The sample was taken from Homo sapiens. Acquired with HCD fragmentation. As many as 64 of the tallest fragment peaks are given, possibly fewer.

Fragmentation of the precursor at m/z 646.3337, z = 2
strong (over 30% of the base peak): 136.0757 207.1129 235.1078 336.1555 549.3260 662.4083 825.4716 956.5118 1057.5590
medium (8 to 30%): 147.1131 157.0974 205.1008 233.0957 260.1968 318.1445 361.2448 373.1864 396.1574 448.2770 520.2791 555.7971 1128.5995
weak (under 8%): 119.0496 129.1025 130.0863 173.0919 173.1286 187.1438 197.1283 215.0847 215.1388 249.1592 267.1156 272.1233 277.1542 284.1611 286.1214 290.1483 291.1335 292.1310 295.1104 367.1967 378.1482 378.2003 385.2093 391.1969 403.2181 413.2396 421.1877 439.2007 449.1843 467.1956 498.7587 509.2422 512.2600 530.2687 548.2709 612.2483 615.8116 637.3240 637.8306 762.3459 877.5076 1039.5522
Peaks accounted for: y1 147.1131 | y2 260.1968 | y3 361.2448 | y4 448.2770 | y5 549.3260 | y6 662.4083 | y7 825.4716 | y7++ 413.2396 | y8 956.5118 | y9 1057.5590 | y10 1128.5995 | b2 235.1078 | b3 336.1555 | b4 467.1956 | y1-H2O 129.1025 | y1-NH3 130.0863 | y9-H2O 1039.5522 | y9-H2O++ 520.2791 | y10-H2O++ 555.7971 | b3-H2O 318.1445 | b4-H2O 449.1843 | b5-H2O 612.2483 | a2 207.1129 | a4 439.2007 | precursor-H2O++ 637.3240 | int AT 173.0919 | int IT-CO 187.1438 | int IT-H2O 197.1283 | int TM-CO 205.1008 | int TM-H2O 215.0847 | int IT 215.1388 | int TM 233.0957 | int YI-CO 249.1592 | int MY-CO 267.1156 | int YI 277.1542 | int MY 295.1104 | int TMY-H2O 378.1482 | int YIT 378.2003 | int TMY 396.1574 | int ITST 403.2181 | int TMYI 509.2422 | Y immonium 136.0757 | precursor-H2O++ M+1 637.8306
Likeliest peptide: YATMYITSTIK
Estimated confidence: firm, 99%
Modified residues: none | Formula: C59H94N12O18S | Calculated mass: 1290.6530 Da | Explained intensity: 88% | Cleavages seen: 10 of 10 | Source protein: Phospholipid phosphatase-related protein type 1 (PLPPR1, Q8TBJ4) | Location: 210-220 | Organism: Homo sapiens | Precursor neutral mass: 1290.653 Da